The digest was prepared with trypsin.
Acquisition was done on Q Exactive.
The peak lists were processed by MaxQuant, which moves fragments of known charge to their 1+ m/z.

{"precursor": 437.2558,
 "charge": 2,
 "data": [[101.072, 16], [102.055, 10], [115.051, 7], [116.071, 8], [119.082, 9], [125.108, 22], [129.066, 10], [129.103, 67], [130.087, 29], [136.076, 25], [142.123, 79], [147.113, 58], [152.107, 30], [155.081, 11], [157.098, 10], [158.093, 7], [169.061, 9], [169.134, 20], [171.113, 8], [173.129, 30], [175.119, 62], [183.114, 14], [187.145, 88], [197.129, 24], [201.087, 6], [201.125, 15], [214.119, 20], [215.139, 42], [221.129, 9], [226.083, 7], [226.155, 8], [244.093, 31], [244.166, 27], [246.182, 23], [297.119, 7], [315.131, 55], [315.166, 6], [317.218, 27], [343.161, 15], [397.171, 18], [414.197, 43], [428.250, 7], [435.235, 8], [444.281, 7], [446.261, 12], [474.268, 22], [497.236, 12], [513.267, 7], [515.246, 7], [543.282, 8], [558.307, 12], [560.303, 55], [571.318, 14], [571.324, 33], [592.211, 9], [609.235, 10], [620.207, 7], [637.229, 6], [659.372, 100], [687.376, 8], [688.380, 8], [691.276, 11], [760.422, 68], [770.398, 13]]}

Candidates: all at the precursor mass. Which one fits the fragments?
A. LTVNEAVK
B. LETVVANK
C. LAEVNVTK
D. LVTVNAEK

A.

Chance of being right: 0.99
Fragment matches: {"E immonium": 102.055, "y1-H2O": 129.103, "y1-NH3": 130.087, "y1": 147.113, "a2": 187.145, "b2-H2O": 197.129, "b2": 215.139, "y2": 246.182, "internal NEA-H2O": 297.119, "internal NEA": 315.131, "internal TVN": 315.166, "y3": 317.218, "internal VNE": 343.161, "internal VNEA": 414.197, "b4": 428.250, "y4": 446.261, "y5-NH3": 543.282, "y5": 560.303, "y6": 659.372, "y7": 760.422}